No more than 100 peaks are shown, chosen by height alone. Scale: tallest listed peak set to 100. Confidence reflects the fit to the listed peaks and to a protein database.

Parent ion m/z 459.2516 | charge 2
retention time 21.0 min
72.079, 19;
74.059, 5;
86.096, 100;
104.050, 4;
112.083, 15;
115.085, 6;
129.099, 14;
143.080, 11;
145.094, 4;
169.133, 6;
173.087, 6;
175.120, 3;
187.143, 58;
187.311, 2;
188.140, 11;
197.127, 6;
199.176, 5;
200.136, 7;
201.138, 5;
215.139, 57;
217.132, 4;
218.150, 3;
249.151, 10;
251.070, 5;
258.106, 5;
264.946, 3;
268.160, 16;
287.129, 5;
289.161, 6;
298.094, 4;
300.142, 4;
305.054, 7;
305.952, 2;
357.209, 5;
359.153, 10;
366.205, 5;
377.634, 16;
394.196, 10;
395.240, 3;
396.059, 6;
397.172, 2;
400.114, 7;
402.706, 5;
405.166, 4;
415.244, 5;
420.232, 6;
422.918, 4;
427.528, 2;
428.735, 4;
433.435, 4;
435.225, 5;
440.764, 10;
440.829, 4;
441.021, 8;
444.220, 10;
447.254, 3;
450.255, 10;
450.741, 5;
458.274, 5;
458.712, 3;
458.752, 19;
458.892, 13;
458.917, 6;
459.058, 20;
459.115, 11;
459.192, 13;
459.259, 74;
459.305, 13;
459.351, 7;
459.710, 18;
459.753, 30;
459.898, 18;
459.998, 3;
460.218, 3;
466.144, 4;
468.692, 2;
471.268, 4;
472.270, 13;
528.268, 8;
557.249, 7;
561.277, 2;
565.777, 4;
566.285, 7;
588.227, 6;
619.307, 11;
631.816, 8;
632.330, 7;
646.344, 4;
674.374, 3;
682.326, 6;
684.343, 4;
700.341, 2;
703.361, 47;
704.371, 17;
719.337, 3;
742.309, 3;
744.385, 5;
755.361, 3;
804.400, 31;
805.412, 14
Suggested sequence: ITAADVEAK - 99%
PTMs: none
Calculated monoisotopic mass: 916.4866 Da
Precursor error: +2.3 ppm
Matched intensity: 40%
Bonds covered: 5 of 8
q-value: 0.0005
Protein match: Dihydrolipoamide acetyltransferase component of pyruvate dehydrogenase complex (L484_016376, W9RW48)
Precursor neutral mass: 916.489 Da
Interpreted peaks:
- immonium L/I, 86.10
- a2, 187.14
- b2, 215.14
- y7, 703.36
- y8, 804.40
- immonium V, 72.08
- b3-H2O, 268.16
- int AA, 143.08
- int TAAD, 359.15
- y8-NH3++, 394.20
- y6, 632.33
- b7-H2O, 682.33
- int AA-CO, 115.09
- b2-H2O, 197.13
- y8++, 402.71
- b4, 357.21
- int AAD, 258.11
- p-NH3++, 450.74
- immonium T, 74.06
- y2, 218.15
- b7, 700.34
- y5, 561.28

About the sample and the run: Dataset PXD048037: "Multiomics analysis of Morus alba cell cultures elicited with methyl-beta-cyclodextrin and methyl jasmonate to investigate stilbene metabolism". The sample material stems from Morus alba. Sample conditions: material: suspension culture cells; extract: total protein, phenol extraction, tryptic digest; time: 24 h. Digestion of the proteins employed trypsin. Tandem mass spectra were obtained on 6550 iFunnel Q-TOF LC/MS by means of CID fragmentation.